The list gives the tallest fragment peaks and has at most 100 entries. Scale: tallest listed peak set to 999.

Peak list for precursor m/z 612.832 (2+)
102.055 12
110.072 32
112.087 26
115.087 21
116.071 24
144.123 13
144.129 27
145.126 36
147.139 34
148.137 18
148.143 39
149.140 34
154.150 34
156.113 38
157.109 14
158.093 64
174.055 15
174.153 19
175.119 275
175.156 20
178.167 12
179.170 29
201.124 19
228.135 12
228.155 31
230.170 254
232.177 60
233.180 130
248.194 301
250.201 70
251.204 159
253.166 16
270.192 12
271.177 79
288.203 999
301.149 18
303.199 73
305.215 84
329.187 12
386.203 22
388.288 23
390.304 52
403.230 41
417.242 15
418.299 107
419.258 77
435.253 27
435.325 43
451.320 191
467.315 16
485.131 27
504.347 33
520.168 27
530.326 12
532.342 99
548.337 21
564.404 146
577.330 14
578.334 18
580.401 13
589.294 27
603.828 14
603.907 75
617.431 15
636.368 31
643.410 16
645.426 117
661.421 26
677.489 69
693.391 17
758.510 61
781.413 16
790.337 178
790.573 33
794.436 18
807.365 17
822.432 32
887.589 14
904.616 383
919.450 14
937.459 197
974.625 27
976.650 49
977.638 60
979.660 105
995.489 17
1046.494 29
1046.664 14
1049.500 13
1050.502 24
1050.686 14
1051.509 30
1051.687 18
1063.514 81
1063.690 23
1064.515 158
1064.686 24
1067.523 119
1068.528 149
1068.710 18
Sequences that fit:
1) (tmtpro)-IW(diox)GEDLR [90%]
Share of listed intensity explained: 36%
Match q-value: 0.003
From protein: Nicotinamide phosphoribosyltransferase (NAMPT, P43490)
Protein positions: 290-296
Observed mass: 1223.649 Da
Identified fragments: {"imm(E)": 102.055, "imm(R-NH3)": 112.087, "y1-H2O": 157.109, "y1-NH3": 158.093, "y1": 175.119, "y2-H2O": 270.192, "y2-NH3": 271.177, "y2": 288.203, "tag ion": 305.215, "y3-NH3": 386.203, "a1": 390.304, "y3": 403.230, "b1": 418.299, "internal W(diox)GED": 520.168, "y5": 589.294, "prec-H2O^2+": 603.828, "b2": 636.368, "b3": 693.391, "y6-NH3": 790.337, "a4": 794.436, "y6": 807.365, "b4": 822.432, "b5-H2O": 919.450, "b5": 937.459}

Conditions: Recorded for this sample: organism: Homo sapiens; influenza A virus; strain: A549; material: cells; fraction: F14. The enzyme used for digestion was trypsin. Peptides were fragmented with HCD.